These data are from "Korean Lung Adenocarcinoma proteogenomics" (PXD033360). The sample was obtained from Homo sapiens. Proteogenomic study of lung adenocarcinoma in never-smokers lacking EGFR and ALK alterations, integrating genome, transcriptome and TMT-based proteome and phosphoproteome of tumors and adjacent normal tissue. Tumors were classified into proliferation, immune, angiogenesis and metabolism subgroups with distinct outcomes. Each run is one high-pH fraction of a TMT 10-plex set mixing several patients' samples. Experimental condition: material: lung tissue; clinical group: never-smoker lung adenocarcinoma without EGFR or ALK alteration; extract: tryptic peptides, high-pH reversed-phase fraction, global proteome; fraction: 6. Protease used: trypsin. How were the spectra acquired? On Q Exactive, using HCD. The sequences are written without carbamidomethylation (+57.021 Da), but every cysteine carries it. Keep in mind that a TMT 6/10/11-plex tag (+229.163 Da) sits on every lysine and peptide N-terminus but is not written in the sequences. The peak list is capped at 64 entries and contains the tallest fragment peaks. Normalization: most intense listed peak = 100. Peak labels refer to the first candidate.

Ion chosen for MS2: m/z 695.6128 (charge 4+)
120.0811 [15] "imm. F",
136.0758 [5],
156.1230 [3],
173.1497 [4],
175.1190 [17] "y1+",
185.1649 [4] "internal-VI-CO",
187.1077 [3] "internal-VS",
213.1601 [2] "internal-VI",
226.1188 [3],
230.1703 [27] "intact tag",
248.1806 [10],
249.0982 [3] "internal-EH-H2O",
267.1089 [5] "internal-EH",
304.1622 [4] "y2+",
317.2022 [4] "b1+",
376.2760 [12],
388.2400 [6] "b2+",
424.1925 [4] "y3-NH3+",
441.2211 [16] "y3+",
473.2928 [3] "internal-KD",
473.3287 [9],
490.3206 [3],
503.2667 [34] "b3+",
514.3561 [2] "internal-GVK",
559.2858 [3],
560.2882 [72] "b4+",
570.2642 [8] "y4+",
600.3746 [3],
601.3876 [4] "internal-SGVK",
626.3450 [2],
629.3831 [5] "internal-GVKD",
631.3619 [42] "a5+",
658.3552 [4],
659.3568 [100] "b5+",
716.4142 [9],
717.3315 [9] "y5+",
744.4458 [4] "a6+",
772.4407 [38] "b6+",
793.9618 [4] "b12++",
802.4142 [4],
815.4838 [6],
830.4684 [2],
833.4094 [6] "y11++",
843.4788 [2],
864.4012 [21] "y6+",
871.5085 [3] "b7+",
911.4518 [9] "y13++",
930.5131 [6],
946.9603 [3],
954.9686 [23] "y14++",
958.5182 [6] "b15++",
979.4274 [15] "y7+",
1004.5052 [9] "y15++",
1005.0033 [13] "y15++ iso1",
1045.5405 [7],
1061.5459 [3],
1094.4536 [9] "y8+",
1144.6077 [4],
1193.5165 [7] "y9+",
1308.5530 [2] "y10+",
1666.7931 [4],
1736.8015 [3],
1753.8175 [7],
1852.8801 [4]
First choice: SADGVIVSGVKDVDDFFEHER
Confidence: very strong
Molecular formula: C117[13C]8H193N29[15N]2O40; Intensity explained: 82%; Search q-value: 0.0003; Protein match: Sorting nexin-6 (SNX6, Q9UNH7); Protein's organism: Homo sapiens; Order not fixed by the main ion series: G9-V10